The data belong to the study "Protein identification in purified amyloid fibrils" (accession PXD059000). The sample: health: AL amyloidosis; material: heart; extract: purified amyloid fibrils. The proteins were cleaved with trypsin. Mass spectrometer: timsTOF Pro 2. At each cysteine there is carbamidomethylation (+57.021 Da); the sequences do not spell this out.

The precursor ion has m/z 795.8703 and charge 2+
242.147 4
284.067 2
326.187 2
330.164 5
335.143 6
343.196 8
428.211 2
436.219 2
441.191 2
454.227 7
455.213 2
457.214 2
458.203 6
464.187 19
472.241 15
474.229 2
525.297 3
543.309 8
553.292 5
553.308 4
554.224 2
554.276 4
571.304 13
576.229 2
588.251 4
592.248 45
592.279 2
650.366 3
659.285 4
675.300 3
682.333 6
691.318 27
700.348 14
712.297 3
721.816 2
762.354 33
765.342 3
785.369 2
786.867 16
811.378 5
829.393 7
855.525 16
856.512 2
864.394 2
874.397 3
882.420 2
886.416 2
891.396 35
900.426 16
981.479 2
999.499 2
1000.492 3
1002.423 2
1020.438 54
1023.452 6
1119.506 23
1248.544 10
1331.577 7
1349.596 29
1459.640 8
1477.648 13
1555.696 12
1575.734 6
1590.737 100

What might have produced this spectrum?
1) LQTEVEEAVQECR | near certain, 99%

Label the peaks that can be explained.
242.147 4 b2
284.067 2 ?
326.187 2 ?
330.164 5 int(TEV)
335.143 6 ?
343.196 8 b3
428.211 2 int(EAVQ)
436.219 2 ?
441.191 2 ?
454.227 7 b4-18
455.213 2 b4-17
457.214 2 ?
458.203 6 ?
464.187 19 y3
472.241 15 b4
474.229 2 ?
525.297 3 ?
543.309 8 a5
553.292 5 b5-18
553.308 4 ?
554.224 2 ?
554.276 4 b5-17
571.304 13 b5
576.229 2 ?
588.251 4 ?
592.248 45 y4
592.279 2 ?
650.366 3 ?
659.285 4 ?
675.300 3 y11^2
682.333 6 b6-18
691.318 27 y5
700.348 14 b6
712.297 3 ?
721.816 2 ?
762.354 33 y6
765.342 3 ?
785.369 2 ?
786.867 16 precursor-18^2
811.378 5 b7-18
829.393 7 b7
855.525 16 ?
856.512 2 ?
864.394 2 ?
874.397 3 ?
882.420 2 b8-18
886.416 2 ?
891.396 35 y7
900.426 16 b8
981.479 2 b9-18
999.499 2 b9
1000.492 3 ?
1002.423 2 y8-18
1020.438 54 y8
1023.452 6 ?
1119.506 23 y9
1248.544 10 y10
1331.577 7 y11-18
1349.596 29 y11
1459.640 8 y12-18
1477.648 13 y12
1555.696 12 ?
1575.734 6 ?
1590.737 100 precursor

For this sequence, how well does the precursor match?
The m/z should be 795.8750 in theory, so the error is -6.0 ppm.

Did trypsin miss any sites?
None present.

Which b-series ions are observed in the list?
b2, b3, b4, b5, b6, b7, b8 and b9.

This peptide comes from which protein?
Myosin-6 (Myh6, Q02566), residues 1739 to 1751 (other genes whose proteins hold it: 1).